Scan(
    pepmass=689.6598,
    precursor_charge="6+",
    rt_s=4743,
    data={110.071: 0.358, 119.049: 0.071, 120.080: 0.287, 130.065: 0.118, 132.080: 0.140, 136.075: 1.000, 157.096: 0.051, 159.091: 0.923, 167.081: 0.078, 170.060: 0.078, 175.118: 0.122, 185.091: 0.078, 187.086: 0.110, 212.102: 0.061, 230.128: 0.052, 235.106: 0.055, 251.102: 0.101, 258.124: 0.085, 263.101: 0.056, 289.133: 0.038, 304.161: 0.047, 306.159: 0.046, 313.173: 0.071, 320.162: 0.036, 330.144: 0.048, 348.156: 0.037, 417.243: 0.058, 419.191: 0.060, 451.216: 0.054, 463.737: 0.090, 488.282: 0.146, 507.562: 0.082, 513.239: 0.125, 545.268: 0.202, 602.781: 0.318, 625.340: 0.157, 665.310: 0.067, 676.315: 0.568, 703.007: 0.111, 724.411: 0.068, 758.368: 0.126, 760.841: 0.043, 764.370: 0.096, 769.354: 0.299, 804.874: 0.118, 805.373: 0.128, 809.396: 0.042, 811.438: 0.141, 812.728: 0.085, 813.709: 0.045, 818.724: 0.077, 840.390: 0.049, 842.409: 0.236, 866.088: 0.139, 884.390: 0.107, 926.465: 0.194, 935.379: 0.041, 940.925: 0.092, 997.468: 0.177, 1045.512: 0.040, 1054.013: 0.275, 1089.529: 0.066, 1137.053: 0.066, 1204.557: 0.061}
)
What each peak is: 175.118 [y(1)+ +R]; 304.161 [y(2)+ +E]; 417.243 [y(3)+ +I]; 488.282 [y(4)+ +A]; 625.340 [y(5)+ +H]; 313.173 [y(5)++]; 724.411 [y(6)+ +V]; 811.438 [y(7)+ +S]; 926.465 [y(8)+ +N[Deamidated]]; 463.737 [y(8)++]; 1089.529 [y(9)+ +Y]; 545.268 [y(9)++]; 1204.557 [y(10)+ +D]; 602.781 [y(10)++]; 676.315 [y(11)++ +F]; 451.216 [y(11)+++]; 769.354 [y(12)++ +W]; 513.239 [y(12)+++]; 804.874 [y(13)++ +A]; 840.390 [y(14)++ +A]; 212.102 [b(2)+ +NP]; 935.379 [b(8)+]; 884.390 [b(15)++]; 940.925 [b(16)++ +I]; 997.468 [b(17)++ +I]; 665.310 [b(17)+++]; 1054.013 [b(18)++ +I]; 703.007 [b(18)+++]; 764.370 [b(20)+++ +PS]; 818.724 [b(21)+++ +Y]; 842.409 [b(22)+++ +A]; 866.088 [b(23)+++ +A]; 760.841 [y(12)-NH3++]; 1137.053 [b(20)-H2O++]; 157.096 [int PS-CO]; 167.081 [int PS-H2O]; 185.091 [int PS]; 230.128 [int AW-CO]; 235.106 [int YA]; 251.102 [int SY]; 258.124 [int AW]; 263.101 [int FD]; 330.144 [int PSY-H2O]; 348.156 [int PSY]; 419.191 [int PSYA]; 110.071 [H immonium]; 120.080 [F immonium]; 136.075 [Y immonium]; 159.091 [W immonium]; 805.373 [y(13)++ iso1]
Interpretation: NPDLHEDNVTEQTHHIIIPSYAAWFDYN[Deamidated]SVHAIER, 99%
PTMs: deamidation on N28
Precursor error: -4.8 ppm
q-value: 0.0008
From protein: SWI/SNF complex subunit SMARCC2 (SMARCC2, Q8TAQ2)
Position in protein: 409-443
Species: Homo sapiens

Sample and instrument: The analysed material came from Homo sapiens. The sample: strain: Expi293F; material: purified recombinant PBAF complex bound to acetylated nucleosome; treatment: DSS cross-linking with ADP-BeF3. Peptides were generated by digestion with trypsin. Mass spectrometer: Q Exactive. Fragmentation method: HCD.